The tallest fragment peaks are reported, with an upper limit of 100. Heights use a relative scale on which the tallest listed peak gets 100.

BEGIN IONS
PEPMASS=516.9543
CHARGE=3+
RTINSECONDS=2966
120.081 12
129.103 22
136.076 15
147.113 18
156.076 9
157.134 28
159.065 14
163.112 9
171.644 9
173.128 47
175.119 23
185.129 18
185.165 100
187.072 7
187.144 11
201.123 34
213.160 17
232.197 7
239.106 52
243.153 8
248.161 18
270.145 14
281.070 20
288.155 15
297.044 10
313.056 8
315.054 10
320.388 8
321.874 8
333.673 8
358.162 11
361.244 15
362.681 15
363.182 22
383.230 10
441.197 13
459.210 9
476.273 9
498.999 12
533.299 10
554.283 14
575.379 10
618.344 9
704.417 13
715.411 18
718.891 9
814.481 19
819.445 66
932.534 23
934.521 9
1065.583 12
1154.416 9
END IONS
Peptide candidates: {"LAEGLGGHVEQLVAR": "near certain, 99%"}
PTMs: none; Calculated monoisotopic mass: 1547.8420 Da; Precursor error: -0.6 ppm; Source protein: Transportin-2 (TNPO2, O14787); Protein's organism: Homo sapiens; Stretches of unproven order: L1-A2, G4-L5, E10-A14
Assigned peaks:
m/z 175.119: y1
m/z 715.411: y6
m/z 814.481: y7
m/z 476.273: y8++
m/z 1065.583: y10
m/z 533.299: y10++
m/z 618.344: y12++
m/z 185.129: b2
m/z 934.521: y8-NH3
m/z 157.134: a2

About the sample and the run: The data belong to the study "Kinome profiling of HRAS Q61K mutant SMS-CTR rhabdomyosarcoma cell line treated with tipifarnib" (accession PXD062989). Sample from Homo sapiens. Enzyme used for proteolysis: trypsin. These are HCD spectra acquired on Q Exactive HF.